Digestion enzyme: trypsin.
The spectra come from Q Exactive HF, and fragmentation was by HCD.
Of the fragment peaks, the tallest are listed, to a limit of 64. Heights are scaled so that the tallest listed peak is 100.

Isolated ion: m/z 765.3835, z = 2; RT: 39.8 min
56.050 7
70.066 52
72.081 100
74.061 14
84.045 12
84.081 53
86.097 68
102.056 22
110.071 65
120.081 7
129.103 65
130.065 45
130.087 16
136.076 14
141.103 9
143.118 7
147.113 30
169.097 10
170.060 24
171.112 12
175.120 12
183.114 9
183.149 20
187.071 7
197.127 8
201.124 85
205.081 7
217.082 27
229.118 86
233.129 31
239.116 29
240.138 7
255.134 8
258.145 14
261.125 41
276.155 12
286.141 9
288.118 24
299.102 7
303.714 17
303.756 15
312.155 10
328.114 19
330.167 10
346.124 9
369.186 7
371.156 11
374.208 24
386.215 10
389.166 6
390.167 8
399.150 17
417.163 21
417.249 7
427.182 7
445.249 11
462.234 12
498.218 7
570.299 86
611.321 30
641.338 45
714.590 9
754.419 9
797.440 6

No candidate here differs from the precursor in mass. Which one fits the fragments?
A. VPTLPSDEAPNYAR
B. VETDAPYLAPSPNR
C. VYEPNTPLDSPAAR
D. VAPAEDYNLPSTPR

Answer: B
b and y ions matched: 2 for A, 7 for B, 1 for C and 2 for D.

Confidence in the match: secure
Assignments: 70.066: Imm-P, 72.081: Imm-V, 74.061: Imm-T, 84.045: Imm-E-H2O, 86.097: Imm-L/I, 102.056: Imm-E, 136.076: Imm-Y, 141.103: int AP-CO, 169.097: int AP, 175.120: y1, 187.071: int DA, 201.124: a2, 217.082: int TD, 229.118: b2, 233.129: int PY-CO, 261.125: int PY, 288.118: int TDA, 312.155: b3-H2O, 328.114: int ETD-H2O, 330.167: b3, 346.124: int ETD, 369.186: y3-NH3, 374.208: int PYL, 386.215: y3, 417.163: int ETDA, 427.182: b4-H2O, 498.218: b5-H2O, 570.299: y5, 641.338: y6, 754.419: y7